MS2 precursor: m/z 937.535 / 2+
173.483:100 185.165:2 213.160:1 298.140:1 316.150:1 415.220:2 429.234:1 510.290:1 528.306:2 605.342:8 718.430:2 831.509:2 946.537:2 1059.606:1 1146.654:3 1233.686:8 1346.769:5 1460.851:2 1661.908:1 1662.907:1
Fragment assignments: y5 = 605.342 | y11 = 1233.686 | y12 = 1346.769 | y10 = 1146.654 | y8 = 946.537 | a2 = 185.165 | b4 = 415.220 | b5 = 528.306 | y6 = 718.430 | y7 = 831.509 | int(LN(+0.98)S-H2O) = 298.140 | int(LN(+0.98)SI) = 429.234 | y15 13C = 1662.907 | b5-H2O = 510.290 | b2 = 213.160 | int(LN(+0.98)S) = 316.150 | y15 = 1661.908
First choice: VLN(+0.98)SIISSLDLLPYGLR
Est. probability: 0.95
Other candidates: -
Mods: deamidation on N3
Chemical formula: C86H144N20O26
Calculated monoisotopic mass: 1873.0561 Da
Explained intensity: 30%
Bond coverage: 9 of 16
Precursor neutral mass: 1873.055 Da
Order taken from the database: V1-L2, N3-S4, S8-L9, P13-R17

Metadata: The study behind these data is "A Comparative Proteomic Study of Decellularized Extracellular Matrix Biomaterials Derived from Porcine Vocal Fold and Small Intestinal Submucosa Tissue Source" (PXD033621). The sample material stems from Sus scrofa. Sample conditions: material: vocal fold; treatment: decellularized. The peptides come from proteins digested with trypsin. The experiment used Orbitrap Fusion as its mass spectrometer.